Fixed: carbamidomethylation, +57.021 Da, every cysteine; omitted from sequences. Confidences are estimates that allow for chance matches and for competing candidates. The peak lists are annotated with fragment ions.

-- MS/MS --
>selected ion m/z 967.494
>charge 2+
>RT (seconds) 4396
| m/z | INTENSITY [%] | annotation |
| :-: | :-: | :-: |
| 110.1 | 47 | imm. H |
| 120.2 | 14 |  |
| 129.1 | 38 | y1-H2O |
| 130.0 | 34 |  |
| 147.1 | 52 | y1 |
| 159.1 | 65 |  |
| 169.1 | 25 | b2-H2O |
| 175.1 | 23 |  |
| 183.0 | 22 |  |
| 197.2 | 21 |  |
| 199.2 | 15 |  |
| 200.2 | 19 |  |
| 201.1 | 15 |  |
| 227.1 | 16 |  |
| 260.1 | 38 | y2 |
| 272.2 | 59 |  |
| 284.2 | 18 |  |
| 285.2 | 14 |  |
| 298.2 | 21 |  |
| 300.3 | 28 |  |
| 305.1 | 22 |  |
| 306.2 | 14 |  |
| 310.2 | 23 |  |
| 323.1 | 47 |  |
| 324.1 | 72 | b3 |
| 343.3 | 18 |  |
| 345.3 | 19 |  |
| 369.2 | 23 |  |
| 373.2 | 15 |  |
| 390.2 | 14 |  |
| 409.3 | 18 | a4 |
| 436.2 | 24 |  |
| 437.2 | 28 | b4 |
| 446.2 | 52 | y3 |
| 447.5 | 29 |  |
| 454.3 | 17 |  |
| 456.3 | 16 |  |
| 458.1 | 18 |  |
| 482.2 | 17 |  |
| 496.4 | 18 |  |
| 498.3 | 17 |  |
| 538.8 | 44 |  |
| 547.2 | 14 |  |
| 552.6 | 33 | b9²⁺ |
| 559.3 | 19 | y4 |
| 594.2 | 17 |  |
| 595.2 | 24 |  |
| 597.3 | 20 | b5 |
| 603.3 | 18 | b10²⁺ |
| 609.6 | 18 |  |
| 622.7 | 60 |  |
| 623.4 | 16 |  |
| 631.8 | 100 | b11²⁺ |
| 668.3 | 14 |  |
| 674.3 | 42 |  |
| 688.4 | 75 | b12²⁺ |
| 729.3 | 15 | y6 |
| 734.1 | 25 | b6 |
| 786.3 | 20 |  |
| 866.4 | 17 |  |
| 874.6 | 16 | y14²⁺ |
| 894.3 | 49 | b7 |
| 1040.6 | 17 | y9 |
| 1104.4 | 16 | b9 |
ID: N[Deamidated]AHICHCPITGLIWIK - 0.90
Molecular formula: C87H136N24O22S2 | Explained intensity: 43% | Bonds covered: 13 of 15 | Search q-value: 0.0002 | From protein: Putative major capsid protein (SPN3US_0075, G5DEG8) | Protein positions: 703-718 | Species: Salmonella phage | Observed mass: 1932.973 Da | Stretches of unproven order: N1-A2, P8-I9

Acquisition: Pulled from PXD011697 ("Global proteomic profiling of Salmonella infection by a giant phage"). The sample material stems from Salmonella phage SPN3US. Sample conditions: material: cells; medium: M9CA medium with glucose. Peptides were generated by digestion with trypsin. Source instrument: Orbitrap Fusion Lumos. Fragment tolerance: 0.5 m/z.